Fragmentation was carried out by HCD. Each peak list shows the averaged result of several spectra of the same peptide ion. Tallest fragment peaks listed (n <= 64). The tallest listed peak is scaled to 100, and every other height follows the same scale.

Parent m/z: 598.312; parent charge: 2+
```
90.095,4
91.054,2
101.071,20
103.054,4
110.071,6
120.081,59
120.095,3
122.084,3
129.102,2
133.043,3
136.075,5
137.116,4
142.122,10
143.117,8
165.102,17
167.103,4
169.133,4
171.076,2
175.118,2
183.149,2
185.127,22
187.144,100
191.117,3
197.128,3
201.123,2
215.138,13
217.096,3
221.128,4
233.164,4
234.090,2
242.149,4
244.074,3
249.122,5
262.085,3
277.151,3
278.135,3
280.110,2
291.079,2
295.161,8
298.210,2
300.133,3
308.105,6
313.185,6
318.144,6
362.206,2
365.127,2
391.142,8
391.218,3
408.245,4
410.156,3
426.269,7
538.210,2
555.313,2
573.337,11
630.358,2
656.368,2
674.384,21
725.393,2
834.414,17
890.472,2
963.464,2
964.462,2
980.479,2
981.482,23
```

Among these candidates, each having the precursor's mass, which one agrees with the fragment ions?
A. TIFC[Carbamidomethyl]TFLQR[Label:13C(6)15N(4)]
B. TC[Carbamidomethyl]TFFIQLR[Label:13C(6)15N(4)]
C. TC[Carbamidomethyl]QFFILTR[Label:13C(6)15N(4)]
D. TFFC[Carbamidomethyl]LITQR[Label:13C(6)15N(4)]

(A)
Counting the matched b and y ions gives 9 for A, 4 for B, 2 for C and 3 for D.

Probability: 99%
Ion assignments:
* 187.144 = a(2)+
* 120.081 = immonium F
* 981.482 = y(7)+
* 185.127 = y(1)+
* 674.384 = y(5)+
* 101.071 = immonium Q
* 834.414 = y(6)+
* 215.138 = b(2)+
* 573.337 = y(4)+
* 426.269 = y(3)+
* 308.105 = int(FC[Carbamidomethyl])
* 313.185 = y(2)+
* 249.122 = int(TF)
* 242.149 = int(LQ)
* 221.128 = int(TF-CO)
* 262.085 = int(C[Carbamidomethyl]T)
* 133.043 = immonium C(cam)
* 244.074 = int(C[Carbamidomethyl]T-H2O)
* 197.128 = b(2)-H2O+
* 362.206 = b(3)+
* 656.368 = y(5)-H2O+
* 234.090 = int(C[Carbamidomethyl]T-CO)
* 280.110 = int(FC[Carbamidomethyl]-CO)
* 964.462 = y(7)-NH3+
* 963.464 = y(7)-H2O+